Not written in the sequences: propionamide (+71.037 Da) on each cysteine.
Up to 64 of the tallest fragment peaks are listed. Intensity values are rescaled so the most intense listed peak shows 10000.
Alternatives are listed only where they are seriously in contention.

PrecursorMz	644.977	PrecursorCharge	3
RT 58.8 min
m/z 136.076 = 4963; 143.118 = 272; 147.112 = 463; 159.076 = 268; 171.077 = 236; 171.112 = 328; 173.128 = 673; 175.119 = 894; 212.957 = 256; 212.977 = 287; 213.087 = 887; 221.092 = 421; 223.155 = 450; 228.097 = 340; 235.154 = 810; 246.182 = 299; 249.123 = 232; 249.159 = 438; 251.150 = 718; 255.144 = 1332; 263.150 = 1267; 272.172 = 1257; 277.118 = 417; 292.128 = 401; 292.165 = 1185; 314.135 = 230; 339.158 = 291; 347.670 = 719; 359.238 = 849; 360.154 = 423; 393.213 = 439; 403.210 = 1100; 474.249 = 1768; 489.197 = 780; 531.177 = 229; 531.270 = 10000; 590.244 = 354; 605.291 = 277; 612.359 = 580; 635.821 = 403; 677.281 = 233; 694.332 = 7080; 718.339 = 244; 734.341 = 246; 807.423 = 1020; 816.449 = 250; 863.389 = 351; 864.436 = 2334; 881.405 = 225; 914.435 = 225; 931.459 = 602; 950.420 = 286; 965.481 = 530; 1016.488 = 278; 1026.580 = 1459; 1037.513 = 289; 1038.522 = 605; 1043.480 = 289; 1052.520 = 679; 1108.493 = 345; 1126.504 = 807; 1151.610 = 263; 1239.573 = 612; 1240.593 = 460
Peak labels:
y5	531.270
y6	694.332
imm(Y)	136.076
y8	864.436
y4	474.249
y2-NH3	255.144
y2	272.172
b2	292.165
y3	403.210
y7	807.423
y1	175.119
internal PD	213.087
b10	1126.504
internal PDFE	489.197
y6(2+)	347.670
y10	1052.520
y9	965.481
b3	393.213
internal PDF	360.154
internal YG	221.092
internal FE	277.118
internal YGA	292.128
b7-H2O	863.389
b10-H2O	1108.493
internal GL	171.112
y6-NH3(2+)	339.158
b8-H2O	950.420
b5	605.291
internal GL-CO	143.118
internal TG	159.076
b6-H2O	734.341
internal PDFEST	677.281
internal FE-CO	249.123
internal TPD	314.135
b7	881.405
Likeliest peptide: YKTPDFESTGLYGAMPR
Conf.: very high, 99%
Modifications: none
Molecular formula: C87H129N21O27S
Explained intensity: 75%
Backbone bonds with an ion: 13 of 16
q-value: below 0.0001
Stretches of unproven order: Y1-K2, P4-D5, F6-E7

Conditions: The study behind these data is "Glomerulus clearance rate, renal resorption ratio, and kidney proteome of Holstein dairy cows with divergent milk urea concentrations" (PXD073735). The material is from Bos taurus. Experimental condition: strain: German Holstein; material: kidney cortex and medulla; medium: total mixed ration, 15% crude protein. enzyme=trypsin. Acquired on Q Exactive HF.